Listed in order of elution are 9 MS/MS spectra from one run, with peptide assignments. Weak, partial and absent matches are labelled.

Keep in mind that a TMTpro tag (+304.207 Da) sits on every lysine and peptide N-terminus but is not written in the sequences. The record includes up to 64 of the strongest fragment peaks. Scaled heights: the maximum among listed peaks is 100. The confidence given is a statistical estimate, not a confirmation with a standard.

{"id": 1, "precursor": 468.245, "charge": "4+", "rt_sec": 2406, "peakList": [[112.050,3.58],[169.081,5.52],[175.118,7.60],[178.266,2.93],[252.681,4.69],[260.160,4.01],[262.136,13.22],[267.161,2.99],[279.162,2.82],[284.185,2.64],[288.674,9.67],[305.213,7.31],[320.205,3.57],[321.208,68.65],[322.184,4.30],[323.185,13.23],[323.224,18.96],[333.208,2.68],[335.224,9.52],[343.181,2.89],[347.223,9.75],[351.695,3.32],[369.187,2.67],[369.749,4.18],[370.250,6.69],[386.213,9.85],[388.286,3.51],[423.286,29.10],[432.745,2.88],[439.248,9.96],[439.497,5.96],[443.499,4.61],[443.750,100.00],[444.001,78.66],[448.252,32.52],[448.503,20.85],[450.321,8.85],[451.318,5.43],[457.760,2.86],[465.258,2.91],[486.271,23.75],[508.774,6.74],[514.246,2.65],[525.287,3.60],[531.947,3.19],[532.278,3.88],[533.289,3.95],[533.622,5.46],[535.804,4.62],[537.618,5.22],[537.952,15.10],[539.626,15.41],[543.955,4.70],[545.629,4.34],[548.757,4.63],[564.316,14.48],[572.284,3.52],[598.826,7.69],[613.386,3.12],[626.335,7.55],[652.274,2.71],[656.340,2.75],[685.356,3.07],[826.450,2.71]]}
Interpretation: RDS[Phospho]GVGASLTRPNR
Estimated probability: 99%
Competing matches: -
Modified residues: phosphorylation on S3 | Residues the ladder does not order: R1-D2, S8-L9, T10-R11, P12-N13
Peak annotations: 175.118 (y1) | 288.674 (b2++) | 305.213 (tag ion) | 322.184 (y5++) | 323.185 (b3-H3PO4++) | 351.695 (b4-H3PO4++) | 369.187 (y3-NH3) | 386.213 (y3) | 443.750 (prec-H3PO4++++) | 444.001 (prec-H3PO4++++ M+1) | 457.760 (y8++) | 465.258 (b7-H3PO4++) | 486.271 (y9++) | 508.774 (b8-H3PO4++) | 514.246 (b7++) | 525.287 (y4-NH3) | 535.804 (y10++) | 548.757 (b8-H2O++) | 564.316 (y11++) | 598.826 (y12-H3PO4++) | 626.335 (y5-NH3) | 656.340 (y13-H3PO4++) | 826.450 (y7-NH3)

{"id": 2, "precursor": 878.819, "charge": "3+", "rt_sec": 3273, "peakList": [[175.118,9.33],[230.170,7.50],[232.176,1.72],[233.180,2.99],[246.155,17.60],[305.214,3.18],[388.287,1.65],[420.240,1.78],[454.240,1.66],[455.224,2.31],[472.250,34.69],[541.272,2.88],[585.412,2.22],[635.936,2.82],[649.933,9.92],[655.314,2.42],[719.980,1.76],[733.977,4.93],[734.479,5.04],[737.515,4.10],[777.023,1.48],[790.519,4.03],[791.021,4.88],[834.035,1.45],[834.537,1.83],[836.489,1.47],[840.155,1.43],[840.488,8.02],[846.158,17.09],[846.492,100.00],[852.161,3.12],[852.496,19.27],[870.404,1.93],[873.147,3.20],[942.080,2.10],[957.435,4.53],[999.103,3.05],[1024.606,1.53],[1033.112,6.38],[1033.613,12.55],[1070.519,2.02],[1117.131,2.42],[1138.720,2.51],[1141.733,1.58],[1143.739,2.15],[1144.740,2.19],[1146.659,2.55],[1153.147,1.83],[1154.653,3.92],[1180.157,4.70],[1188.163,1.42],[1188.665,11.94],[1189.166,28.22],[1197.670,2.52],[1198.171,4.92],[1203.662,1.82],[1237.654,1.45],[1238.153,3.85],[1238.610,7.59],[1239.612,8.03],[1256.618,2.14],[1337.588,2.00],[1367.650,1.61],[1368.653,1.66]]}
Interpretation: KKEPAISSQNS[Phospho]PEAR
Estimated probability: 99%
Competing matches: -
Modified residues: phosphorylation on S11 | Residues the ladder does not order: P4-A5, S8-S11, P12-E13
Peak annotations: 175.118 (y1) | 246.155 (y2) | 305.214 (tag ion) | 454.240 (y4-H2O) | 455.224 (y4-NH3) | 472.250 (y4) | 541.272 (y5-H3PO4) | 585.412 (b2++) | 649.933 (b3++) | 655.314 (y6-H3PO4) | 733.977 (b5++) | 734.479 (b5++ M+1) | 737.515 (b1) | 790.519 (b6++) | 791.021 (b6++ M+1) | 834.035 (b7++) | 834.537 (b7++ M+1) | 846.158 (prec-H3PO4+++) | 870.404 (y8-H3PO4) | 873.147 (prec-NH3+++) | 957.435 (y9-H3PO4) | 1033.112 (b11-H3PO4++) | 1033.613 (b11-H3PO4++ M+1) | 1070.519 (y10-H3PO4) | 1238.610 (y12-H3PO4) | 1239.612 (y12-H3PO4 M+1) | 1367.650 (y13-H3PO4) | 1368.653 (y13-H3PO4 M+1)

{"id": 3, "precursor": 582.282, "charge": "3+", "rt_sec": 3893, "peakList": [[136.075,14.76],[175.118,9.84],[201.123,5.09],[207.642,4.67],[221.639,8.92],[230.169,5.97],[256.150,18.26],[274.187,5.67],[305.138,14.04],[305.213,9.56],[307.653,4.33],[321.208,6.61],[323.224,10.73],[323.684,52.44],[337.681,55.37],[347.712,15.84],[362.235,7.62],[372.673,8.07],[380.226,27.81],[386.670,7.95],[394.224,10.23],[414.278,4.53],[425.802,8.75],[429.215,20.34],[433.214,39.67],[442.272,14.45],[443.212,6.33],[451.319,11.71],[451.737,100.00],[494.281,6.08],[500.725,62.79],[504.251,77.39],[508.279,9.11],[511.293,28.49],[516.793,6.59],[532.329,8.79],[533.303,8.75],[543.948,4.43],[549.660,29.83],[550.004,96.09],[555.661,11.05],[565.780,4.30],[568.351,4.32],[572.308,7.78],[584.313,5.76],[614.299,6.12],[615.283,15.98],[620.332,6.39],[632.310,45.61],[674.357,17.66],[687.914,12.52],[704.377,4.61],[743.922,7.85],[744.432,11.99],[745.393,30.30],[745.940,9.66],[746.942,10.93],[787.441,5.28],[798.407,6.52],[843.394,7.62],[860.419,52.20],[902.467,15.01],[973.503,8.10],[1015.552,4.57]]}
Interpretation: HS[Phospho]YIDLQAGSGGR
Estimated probability: 99%
Competing matches: -
Modified residues: phosphorylation on S2 | Residues the ladder does not order: G9-G12
Peak annotations: 136.075 (immonium Y) | 175.118 (y1) | 221.639 (b1++) | 256.150 (b2-H3PO4++) | 305.138 (b2++) | 305.213 (tag ion) | 307.653 (y7-H2O++) | 337.681 (b3-H3PO4++) | 386.670 (b3++) | 394.224 (b4-H3PO4++) | 414.278 (a1) | 433.214 (y5) | 442.272 (b1) | 443.212 (b4++) | 451.737 (b5-H3PO4++) | 500.725 (b5++) | 504.251 (y6) | 508.279 (b6-H3PO4++) | 511.293 (b2-H3PO4) | 572.308 (b7-H3PO4++) | 614.299 (y7-H2O) | 615.283 (y7-NH3) | 632.310 (y7) | 674.357 (b3-H3PO4) | 745.393 (y8) | 787.441 (b4-H3PO4) | 843.394 (y9-NH3) | 860.419 (y9) | 902.467 (b5-H3PO4) | 973.503 (y10) | 1015.552 (b6-H3PO4)

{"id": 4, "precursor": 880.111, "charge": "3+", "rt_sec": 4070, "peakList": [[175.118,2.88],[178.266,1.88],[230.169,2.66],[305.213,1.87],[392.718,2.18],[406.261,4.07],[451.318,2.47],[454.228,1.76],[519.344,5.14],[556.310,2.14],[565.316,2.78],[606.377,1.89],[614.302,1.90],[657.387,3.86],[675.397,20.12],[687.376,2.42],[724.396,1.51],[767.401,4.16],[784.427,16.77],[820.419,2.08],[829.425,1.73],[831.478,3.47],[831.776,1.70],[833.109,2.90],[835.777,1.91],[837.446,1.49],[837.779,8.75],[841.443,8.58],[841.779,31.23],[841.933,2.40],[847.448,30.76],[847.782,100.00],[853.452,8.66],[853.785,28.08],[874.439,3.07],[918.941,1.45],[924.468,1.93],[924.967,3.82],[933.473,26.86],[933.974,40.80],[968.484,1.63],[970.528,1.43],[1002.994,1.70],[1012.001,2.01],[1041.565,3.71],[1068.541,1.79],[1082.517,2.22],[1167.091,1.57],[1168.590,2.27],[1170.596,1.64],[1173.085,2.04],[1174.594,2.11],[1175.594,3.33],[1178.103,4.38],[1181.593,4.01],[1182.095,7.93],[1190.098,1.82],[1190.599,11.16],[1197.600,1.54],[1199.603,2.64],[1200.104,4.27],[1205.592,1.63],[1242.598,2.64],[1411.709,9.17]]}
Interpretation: TLSS[Phospho]PSNRPSGEASVPPTSAVGR
Estimated probability: 95%
Competing matches: -
Modified residues: phosphorylation on S4 | Residues the ladder does not order: P5-R8, P9-E12, S14-V15, P17-G22
Peak annotations: 175.118 (y1) | 305.213 (tag ion) | 392.718 (y8++) | 406.261 (b1) | 454.228 (int(PPTSA)) | 519.344 (b2) | 565.316 (b8-H3PO4++) | 606.377 (b3) | 614.302 (b8++) | 675.397 (b4-H3PO4) | 687.376 (y7) | 767.401 (y8-NH3) | 784.427 (y8) | 829.425 (b14-H3PO4++) | 847.448 (prec-H3PO4+++) | 874.439 (prec-NH3+++) | 918.941 (b15-H2O++) | 924.468 (y19-H2O++) | 924.967 (y19-NH3++) | 933.473 (y19++) | 933.974 (y19++ M+1) | 970.528 (y10) | 1041.565 (y11)

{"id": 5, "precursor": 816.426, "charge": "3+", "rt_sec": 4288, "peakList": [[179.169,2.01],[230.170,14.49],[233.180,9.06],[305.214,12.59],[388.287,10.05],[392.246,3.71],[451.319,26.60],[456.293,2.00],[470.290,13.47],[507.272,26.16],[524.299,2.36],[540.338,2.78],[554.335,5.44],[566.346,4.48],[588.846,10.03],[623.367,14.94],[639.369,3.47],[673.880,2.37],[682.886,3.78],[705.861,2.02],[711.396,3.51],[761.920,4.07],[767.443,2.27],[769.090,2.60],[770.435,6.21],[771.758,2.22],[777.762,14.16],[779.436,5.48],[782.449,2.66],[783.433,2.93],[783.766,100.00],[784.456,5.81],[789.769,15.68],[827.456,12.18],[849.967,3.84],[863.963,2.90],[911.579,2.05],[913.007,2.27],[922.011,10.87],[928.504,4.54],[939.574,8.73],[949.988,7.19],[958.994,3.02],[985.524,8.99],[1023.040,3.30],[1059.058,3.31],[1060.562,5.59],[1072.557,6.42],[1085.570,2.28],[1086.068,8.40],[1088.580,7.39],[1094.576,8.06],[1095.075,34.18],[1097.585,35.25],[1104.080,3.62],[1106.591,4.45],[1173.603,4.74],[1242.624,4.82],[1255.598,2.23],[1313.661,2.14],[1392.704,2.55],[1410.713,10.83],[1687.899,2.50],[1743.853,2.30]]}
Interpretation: SDKPAS[Phospho]TSGTGFGDK
Estimated probability: 99%
Competing matches: -
Modified residues: phosphorylation on S6 | Residues the ladder does not order: P4-A5
Peak annotations: 305.214 (tag ion) | 392.246 (b1) | 451.319 (y1) | 470.290 (b3++) | 507.272 (b2) | 554.335 (b5++) | 566.346 (y2) | 588.846 (b6-H3PO4++) | 623.367 (y3) | 639.369 (b7-H3PO4++) | 682.886 (b8-H3PO4++) | 705.861 (y12-H3PO4++) | 711.396 (b9-H3PO4++) | 761.920 (b10-H3PO4++) | 770.435 (y4) | 783.766 (prec-H3PO4+++) | 827.456 (y5) | 863.963 (b12-H3PO4++) | 911.579 (a3) | 922.011 (y13-H3PO4++) | 928.504 (y6) | 939.574 (b3) | 949.988 (b14-H3PO4++) | 985.524 (y7) | 1072.557 (y8) | 1173.603 (y9) | 1242.624 (y10-H3PO4) | 1313.661 (y11-H3PO4) | 1410.713 (y12-H3PO4)

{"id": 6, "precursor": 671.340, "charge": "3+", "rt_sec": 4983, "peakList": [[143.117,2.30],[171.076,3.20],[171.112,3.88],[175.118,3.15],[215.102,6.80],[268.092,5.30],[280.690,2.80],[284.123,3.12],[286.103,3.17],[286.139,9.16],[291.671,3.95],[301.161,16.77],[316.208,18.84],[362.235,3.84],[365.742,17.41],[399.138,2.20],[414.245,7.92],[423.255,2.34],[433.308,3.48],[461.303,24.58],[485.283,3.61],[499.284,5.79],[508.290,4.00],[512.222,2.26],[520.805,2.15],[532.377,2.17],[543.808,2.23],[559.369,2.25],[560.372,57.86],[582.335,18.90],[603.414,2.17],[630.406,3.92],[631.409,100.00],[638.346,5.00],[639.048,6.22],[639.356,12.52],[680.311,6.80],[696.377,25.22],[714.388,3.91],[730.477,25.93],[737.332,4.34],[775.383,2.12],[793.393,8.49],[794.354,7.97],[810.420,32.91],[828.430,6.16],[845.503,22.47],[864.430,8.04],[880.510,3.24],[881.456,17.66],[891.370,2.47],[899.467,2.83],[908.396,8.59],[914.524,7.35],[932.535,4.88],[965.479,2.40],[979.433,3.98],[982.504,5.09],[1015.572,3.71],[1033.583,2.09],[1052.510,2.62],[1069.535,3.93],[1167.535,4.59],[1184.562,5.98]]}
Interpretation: GVVAVDSTANGGPALGS[Phospho]R
Estimated probability: 98%
Competing matches: -
Modified residues: phosphorylation on S17 | Residues the ladder does not order: P13-A14, G16-S17
Peak annotations: 143.117 (int(VA-CO)) | 171.112 (int(VA)) | 175.118 (y1) | 215.102 (int(VD)) | 286.139 (int(AVD)) | 291.671 (y6-H3PO4++) | 301.161 (y3-H3PO4) | 362.235 (b1) | 399.138 (y3) | 414.245 (y4-H3PO4) | 433.308 (a2) | 461.303 (b2) | 485.283 (y5-H3PO4) | 512.222 (y4) | 532.377 (a3) | 560.372 (b3) | 582.335 (y6-H3PO4) | 603.414 (a4) | 631.409 (b4) | 639.356 (y7-H3PO4) | 680.311 (y6) | 696.377 (y8-H3PO4) | 730.477 (b5) | 737.332 (y7) | 794.354 (y8) | 810.420 (y9-H3PO4) | 845.503 (b6) | 881.456 (y10-H3PO4) | 891.370 (y9-NH3) | 908.396 (y9) | 914.524 (b7-H2O) | 932.535 (b7) | 979.433 (y10) | 982.504 (y11-H3PO4) | 1015.572 (b8-H2O) | 1033.583 (b8) | 1069.535 (y12-H3PO4) | 1184.562 (y13-H3PO4)

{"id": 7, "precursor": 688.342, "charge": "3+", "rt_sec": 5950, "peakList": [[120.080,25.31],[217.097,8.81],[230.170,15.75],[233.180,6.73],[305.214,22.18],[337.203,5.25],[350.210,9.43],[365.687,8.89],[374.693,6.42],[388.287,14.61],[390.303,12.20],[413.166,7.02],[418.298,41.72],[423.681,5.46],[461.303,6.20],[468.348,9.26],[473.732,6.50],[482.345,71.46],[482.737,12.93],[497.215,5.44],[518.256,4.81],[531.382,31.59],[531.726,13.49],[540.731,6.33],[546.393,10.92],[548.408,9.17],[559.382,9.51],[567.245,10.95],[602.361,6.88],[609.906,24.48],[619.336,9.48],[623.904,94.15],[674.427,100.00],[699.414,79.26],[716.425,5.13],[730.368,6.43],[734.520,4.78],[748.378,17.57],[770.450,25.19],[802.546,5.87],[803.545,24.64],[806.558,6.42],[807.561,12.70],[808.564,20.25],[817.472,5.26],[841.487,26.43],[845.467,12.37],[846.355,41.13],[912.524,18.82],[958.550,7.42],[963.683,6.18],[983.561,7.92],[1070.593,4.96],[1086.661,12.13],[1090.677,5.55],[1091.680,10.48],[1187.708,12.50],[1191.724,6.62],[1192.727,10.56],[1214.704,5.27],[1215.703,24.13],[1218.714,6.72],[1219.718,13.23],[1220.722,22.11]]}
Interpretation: SSS[Phospho]AEFSAAAAPGSALVR
Estimated probability: 40%
Competing matches: SS[Phospho]SAEFSAAAAPGSALVR (confidence 40%); S[Phospho]SSAEFSAAAAPGSALVR (confidence 20%)
Peak annotations (top candidate): 120.080 (immonium F) | 305.214 (tag ion) | 350.210 (y7++) | 602.361 (y6) | 619.336 (b4-H3PO4) | 699.414 (y7) | 748.378 (b5-H3PO4) | 770.450 (y8) | 841.487 (y9) | 846.355 (b5) | 912.524 (y10) | 983.561 (y11) | 1070.593 (y12)

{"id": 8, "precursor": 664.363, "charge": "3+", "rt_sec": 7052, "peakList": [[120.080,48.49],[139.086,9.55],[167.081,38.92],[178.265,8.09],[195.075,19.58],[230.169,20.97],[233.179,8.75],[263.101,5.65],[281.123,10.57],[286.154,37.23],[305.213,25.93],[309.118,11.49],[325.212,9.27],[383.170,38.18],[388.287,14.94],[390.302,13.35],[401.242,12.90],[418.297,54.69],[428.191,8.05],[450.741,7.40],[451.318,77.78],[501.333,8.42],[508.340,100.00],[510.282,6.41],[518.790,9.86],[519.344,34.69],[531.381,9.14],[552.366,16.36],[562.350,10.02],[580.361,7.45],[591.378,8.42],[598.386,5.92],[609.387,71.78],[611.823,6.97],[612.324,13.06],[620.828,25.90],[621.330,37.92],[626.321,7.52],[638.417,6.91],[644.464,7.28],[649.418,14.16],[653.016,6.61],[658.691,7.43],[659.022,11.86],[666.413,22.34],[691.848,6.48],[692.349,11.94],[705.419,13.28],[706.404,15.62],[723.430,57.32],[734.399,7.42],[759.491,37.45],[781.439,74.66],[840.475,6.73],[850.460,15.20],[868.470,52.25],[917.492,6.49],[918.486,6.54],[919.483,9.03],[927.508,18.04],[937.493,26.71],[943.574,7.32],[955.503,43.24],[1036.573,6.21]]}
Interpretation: LTFDSSFS[Dehydrated]PNTGK
Estimated probability: 80%
Competing matches: LTFDSS[Dehydrated]FSPNTGK (confidence 5%)
Peak annotations (top candidate): 120.080 (immonium F) | 139.086 (int(S[Dehydrated]P-CO)) | 167.081 (int(S[Dehydrated]P)) | 263.101 (int(FD)) | 281.123 (int(S[Dehydrated]PN)) | 305.213 (tag ion) | 390.302 (a1) | 418.297 (b1) | 428.191 (int(FS[Dehydrated]PN)) | 451.318 (y1) | 501.333 (b2-H2O) | 508.340 (y2) | 518.790 (y7++) | 519.344 (b2) | 591.378 (y3-H2O) | 609.387 (y3) | 638.417 (a3) | 658.691 (prec-NH3+++) | 659.022 (prec-NH3+++ M+1) | 666.413 (b3) | 705.419 (y4-H2O) | 706.404 (y4-NH3) | 723.430 (y4) | 781.439 (b4) | 840.475 (a5) | 850.460 (b5-H2O) | 868.470 (b5) | 927.508 (a6) | 937.493 (b6-H2O) | 955.503 (b6) | 1036.573 (y7)

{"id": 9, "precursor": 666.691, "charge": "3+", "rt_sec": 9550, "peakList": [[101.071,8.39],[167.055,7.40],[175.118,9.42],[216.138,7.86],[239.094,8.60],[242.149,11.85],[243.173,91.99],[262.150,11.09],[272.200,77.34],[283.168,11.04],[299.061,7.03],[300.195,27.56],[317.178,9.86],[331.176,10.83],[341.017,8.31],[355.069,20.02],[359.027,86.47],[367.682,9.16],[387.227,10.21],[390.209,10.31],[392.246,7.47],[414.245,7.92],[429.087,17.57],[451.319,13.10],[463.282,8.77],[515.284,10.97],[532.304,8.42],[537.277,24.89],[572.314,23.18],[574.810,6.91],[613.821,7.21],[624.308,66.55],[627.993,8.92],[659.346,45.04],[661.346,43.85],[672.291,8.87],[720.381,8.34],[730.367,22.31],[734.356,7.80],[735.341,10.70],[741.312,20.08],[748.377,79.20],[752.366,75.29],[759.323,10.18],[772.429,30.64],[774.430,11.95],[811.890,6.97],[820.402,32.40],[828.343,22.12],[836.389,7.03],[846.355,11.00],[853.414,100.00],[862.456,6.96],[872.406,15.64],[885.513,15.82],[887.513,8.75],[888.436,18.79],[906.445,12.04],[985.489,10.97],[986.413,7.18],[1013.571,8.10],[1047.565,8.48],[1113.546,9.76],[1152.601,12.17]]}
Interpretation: S[Phospho]EASLLQLLSGTPAAR
Estimated probability: 25%
Competing matches: SEAS[Phospho]LLQLLSGTPAAR (confidence 5%)
Peak annotations (top candidate): 101.071 (immonium Q) | 175.118 (y1) | 414.245 (y4) | 572.314 (y6) | 659.346 (y7) | 661.346 (b4-H3PO4) | 672.291 (b3) | 741.312 (b4-H2O) | 759.323 (b4) | 772.429 (y8) | 774.430 (b5-H3PO4) | 872.406 (b5) | 885.513 (y9) | 887.513 (b6-H3PO4) | 985.489 (b6) | 1013.571 (y10) | 1113.546 (b7)

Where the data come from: Sample conditions: fraction: 1. Peptides were produced with trypsin as the protease. Fragmentation: HCD.